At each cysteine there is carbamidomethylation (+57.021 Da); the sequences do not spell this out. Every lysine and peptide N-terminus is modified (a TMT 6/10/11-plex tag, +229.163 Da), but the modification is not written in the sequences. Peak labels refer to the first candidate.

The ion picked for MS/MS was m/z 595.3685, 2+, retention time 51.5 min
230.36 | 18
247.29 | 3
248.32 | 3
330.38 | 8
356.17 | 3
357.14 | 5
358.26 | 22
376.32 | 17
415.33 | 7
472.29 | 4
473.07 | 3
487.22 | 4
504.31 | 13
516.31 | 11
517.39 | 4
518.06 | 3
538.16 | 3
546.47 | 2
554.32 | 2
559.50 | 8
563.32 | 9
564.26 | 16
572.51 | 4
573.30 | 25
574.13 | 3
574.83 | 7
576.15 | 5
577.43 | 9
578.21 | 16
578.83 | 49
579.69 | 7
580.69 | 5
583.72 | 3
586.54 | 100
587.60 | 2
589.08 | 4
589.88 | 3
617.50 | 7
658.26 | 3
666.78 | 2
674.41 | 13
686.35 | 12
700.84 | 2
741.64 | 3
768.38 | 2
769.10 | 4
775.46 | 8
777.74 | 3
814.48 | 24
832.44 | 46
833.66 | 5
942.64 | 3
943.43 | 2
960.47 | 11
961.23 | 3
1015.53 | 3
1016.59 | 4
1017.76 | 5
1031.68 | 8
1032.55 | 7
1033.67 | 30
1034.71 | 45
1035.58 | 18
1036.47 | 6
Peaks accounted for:
- y1 +K, 376.32
- y2 +Q, 504.31
- y3 +L, 617.50
- y4 +G, 674.41
- y5 +T, 775.46
- y6 +G, 832.44
- b2 +QG, 415.33
- b3 +T, 516.31
- b4 +G, 573.30
- b5 +L, 686.35
- b6 +Q, 814.48
- y2-NH3, 487.22
- b1 or y1-H2O, 358.26
- precursor-H2O^2, 586.54
- b3 13C, 517.39
- b4 13C, 574.13
Hits: {"QGTGLQK": "very strong, 99%"}
Mods: only the fixed ones
Calculated mass: 1188.7232 Da
Cleavages seen: 6 of 6
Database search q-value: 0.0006
Neutral mass: 1188.722 Da

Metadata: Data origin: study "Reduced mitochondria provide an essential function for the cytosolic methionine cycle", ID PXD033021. Material from Paratrimastix pyriformis was analysed. Recorded for this sample: material: cells; tmt channels: differential centrifugation subcellular fractions (LOPIT). Digestion of the proteins employed trypsin. The instrument was Orbitrap Fusion, and the fragmentation method was CID. Fragment masses are of low resolution, good to about 0.5 m/z.